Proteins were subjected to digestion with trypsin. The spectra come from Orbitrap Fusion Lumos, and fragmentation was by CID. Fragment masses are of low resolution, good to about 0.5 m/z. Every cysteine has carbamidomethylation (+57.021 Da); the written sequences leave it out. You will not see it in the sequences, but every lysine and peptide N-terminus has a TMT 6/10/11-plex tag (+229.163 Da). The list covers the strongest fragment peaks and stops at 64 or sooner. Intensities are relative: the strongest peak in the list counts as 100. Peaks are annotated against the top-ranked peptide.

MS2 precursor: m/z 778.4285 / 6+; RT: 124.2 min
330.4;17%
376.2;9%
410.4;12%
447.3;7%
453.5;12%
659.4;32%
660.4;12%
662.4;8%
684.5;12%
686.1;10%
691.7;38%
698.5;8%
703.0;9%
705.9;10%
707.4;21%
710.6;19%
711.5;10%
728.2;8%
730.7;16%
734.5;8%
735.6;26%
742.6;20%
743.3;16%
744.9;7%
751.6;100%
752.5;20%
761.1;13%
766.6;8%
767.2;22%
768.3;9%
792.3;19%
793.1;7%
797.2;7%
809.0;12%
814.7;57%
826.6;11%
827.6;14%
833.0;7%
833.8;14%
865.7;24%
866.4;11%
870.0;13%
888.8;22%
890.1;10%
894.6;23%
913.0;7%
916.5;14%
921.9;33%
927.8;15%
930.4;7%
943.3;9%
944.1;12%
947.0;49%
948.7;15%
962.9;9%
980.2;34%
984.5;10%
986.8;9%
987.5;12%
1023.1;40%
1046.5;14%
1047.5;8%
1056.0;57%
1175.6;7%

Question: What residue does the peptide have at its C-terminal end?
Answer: K, that is, lysine.

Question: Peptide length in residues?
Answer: Number of residues: 36.

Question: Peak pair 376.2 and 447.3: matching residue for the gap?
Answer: Subtraction gives 71.1, which matches the residue mass of alanine (A) (71.0).

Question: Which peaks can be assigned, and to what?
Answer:
  376.2 y1 +K
  447.3 y2 +A
  659.4 y4 +PD
  330.4 y4^2
  410.4 y5^2 +C
  703.0 y10^2
  751.6 y11^2 +P
  743.3 b3 +VKG
  728.2 b10^2
  894.6 b20^3
  927.8 b21^3 +V
  947.0 b22^3 +G
  930.4 y6-H2O
  865.7 b19^3 or y13^2
  1056.0 b14^2 or b25^3
  660.4 y4+i

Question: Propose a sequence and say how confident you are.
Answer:
1. VKGDVDVSVPKLEGDLTGPSVGVEVPDVELECPDAK, probability 99%

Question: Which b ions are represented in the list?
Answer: b3, b10, b20, b21 and b22.

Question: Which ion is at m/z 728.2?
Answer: The ion at m/z 728.2 is b10^2, corresponding to the first 10 residues (VKGDVDVSVP), charge 2+.

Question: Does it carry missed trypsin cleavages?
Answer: After K2 and K11; 2 in total.

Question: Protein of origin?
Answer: Neuroblast differentiation-associated protein AHNAK (AHNAK, Q09666), residues 1936 to 1971.